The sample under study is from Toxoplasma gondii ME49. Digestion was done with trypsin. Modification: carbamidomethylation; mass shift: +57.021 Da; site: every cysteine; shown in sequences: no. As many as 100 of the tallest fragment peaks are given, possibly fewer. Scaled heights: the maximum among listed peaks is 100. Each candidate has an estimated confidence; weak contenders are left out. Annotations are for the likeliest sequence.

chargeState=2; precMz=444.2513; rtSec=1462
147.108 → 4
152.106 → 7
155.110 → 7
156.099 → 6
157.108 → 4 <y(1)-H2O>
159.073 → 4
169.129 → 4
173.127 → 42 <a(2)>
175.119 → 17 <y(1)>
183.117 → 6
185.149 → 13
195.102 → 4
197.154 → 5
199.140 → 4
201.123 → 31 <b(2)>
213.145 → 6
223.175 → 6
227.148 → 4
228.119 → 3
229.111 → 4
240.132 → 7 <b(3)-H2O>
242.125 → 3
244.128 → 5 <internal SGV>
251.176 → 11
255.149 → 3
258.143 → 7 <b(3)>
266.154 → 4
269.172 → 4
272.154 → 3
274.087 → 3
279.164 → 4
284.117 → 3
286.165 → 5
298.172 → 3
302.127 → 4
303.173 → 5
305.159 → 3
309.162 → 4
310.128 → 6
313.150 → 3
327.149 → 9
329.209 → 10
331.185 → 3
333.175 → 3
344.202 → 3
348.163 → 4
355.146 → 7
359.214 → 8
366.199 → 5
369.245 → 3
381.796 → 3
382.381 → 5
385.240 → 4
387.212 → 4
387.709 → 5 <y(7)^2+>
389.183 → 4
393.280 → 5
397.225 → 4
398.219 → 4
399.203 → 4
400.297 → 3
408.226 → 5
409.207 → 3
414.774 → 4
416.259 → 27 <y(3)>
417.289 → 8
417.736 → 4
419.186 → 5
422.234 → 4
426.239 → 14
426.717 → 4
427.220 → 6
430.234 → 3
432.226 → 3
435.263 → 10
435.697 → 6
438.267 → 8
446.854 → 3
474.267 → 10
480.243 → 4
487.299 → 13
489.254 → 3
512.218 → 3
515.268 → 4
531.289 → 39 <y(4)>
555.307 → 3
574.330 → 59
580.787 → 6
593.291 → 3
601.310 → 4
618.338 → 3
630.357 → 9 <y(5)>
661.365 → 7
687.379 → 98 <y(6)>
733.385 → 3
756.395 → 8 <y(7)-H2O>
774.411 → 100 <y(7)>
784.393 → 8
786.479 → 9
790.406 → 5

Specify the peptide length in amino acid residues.
A total of 8 residues.

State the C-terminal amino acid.
It is arginine (R).

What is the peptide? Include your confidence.
LSGVDLQR (prob. 99%)

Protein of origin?
Uncharacterized protein (TGME49_222050, S8GJL0), residues 1135 to 1142.

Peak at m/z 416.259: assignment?
At m/z 416.259: y(3), corresponding to the last 3 residues (LQR), charge 1+.